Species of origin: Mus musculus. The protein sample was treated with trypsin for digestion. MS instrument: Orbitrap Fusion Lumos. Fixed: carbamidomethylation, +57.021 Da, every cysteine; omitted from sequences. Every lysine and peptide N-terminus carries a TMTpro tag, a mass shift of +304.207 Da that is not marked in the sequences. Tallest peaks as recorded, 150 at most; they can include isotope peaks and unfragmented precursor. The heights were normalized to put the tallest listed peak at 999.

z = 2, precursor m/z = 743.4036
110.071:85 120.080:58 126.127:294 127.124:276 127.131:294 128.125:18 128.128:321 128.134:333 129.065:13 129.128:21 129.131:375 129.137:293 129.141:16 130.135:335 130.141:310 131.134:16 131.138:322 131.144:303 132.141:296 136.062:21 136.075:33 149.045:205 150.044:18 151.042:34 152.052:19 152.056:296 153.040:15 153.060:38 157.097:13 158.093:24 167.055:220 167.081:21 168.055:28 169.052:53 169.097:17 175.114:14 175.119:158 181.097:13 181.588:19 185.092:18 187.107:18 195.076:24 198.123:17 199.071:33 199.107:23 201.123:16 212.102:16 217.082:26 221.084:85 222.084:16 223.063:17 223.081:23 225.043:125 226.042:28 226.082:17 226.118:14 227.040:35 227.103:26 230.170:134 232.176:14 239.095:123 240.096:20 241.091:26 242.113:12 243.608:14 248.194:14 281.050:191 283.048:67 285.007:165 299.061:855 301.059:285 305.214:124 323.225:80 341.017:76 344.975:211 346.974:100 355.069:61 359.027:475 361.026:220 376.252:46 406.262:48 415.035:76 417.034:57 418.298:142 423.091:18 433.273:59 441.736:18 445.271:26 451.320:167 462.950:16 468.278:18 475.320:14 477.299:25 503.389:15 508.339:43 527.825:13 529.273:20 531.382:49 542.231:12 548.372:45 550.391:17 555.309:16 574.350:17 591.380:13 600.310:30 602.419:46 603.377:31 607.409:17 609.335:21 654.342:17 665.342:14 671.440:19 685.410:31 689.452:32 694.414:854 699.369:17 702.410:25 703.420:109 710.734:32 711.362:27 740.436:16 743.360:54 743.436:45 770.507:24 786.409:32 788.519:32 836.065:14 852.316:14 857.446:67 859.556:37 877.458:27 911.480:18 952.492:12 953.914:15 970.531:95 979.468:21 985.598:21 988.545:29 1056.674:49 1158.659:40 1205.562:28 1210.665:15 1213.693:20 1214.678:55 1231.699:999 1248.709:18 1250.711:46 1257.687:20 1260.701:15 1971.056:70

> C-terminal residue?
Arginine, i.e. R.

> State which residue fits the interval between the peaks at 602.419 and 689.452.
The two peaks differ by 87.033; this matches serine (S), residue mass 87.032.

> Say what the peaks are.
y1+ +R 175.119
b1+ +L 418.298
b2+ +I 531.382
b3+ +A 602.419
b4+ +S 689.452
b5+ +V 788.519
b6+ +A 859.556
y1-NH3+ 158.093
y5-H3PO4+ 529.273
y6-H3PO4+ 600.310
y8-H3PO4+ 786.409
y9-H3PO4+ 857.446
y10-H3PO4+ 970.531
b4-H2O+ 671.440
b5-H2O+ 770.507
b8-H3PO4+ 985.598
a2+ 503.389
parent-H3PO4++ 694.414
tag ion 305.214
reporter 126.127
reporter 127.124
reporter 127.131
reporter 128.125
reporter 128.128
reporter 128.134
reporter 129.128
reporter 129.131
reporter 129.137
reporter 129.141
reporter 130.135
reporter 130.141
reporter 131.134
reporter 131.138
reporter 131.144
reporter 132.141

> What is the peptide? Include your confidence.
#1 LIASVAGS[Phospho]VER (confidence 0.99)

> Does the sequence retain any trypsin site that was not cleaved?
Zero.

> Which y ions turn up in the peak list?
y1.

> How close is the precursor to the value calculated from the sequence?
+0.1 ppm, based on a calculated m/z of 743.4035.